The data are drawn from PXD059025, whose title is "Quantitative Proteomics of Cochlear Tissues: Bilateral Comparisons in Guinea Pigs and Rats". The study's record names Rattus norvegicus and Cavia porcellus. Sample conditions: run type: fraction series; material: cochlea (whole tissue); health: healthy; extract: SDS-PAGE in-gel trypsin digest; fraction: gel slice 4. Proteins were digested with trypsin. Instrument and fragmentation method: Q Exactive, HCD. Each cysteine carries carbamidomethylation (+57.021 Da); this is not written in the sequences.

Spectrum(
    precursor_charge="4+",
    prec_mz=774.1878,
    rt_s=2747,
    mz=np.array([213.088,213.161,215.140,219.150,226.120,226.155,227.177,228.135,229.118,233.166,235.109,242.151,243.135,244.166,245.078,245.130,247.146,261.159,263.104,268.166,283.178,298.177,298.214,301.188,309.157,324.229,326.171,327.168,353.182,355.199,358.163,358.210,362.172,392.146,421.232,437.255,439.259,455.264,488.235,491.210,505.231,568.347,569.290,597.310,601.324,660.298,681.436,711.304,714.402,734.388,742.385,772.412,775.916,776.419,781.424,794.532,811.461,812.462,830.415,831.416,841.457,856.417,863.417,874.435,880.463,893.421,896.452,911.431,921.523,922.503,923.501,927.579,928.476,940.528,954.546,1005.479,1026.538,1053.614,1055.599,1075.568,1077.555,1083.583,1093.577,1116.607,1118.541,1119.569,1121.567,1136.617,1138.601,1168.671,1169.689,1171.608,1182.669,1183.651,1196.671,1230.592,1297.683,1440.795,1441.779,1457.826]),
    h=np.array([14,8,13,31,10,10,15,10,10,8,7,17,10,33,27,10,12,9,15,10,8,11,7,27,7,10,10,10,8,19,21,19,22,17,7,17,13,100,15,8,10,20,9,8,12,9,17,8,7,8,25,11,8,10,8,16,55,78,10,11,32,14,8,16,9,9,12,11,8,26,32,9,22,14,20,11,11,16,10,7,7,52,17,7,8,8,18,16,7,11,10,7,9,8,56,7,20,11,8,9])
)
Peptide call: RVAEGTQVLELPFKGVDITM[Oxidation]VLILPGPGK (probable)
Mods: oxidation on M20
Elemental formula: C141H237N35O40S
Mass error: -2.8 ppm
Matched intensity: 29%
Bonds covered: 12 of 28
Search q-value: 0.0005
Taxon: Cavia porcellus
Neutral mass: 3092.722 Da
Order taken from the database: R1-Q7, P12-F13, K14-M20, V21-L22, P27-K29
Annotated peaks:
- y(5), 455.264
- b(11), 1196.671
- b(10), 1083.583
- b(8), 841.457
- y(3), 301.188
- b(7), 742.385
- y(6), 568.347
- b(9), 954.546
- y(4), 358.210
- y(7), 681.436
- a(11), 1168.671
- b(13), 1440.795
- y(5)++, 228.135
- ILP internal, 324.229
- LPG internal, 268.166
- b(20)+++, 734.388
- y(3)-H2O, 283.178
- b(6)-NH3, 597.310
- b(8)++, 421.232
- PGPG internal, 309.157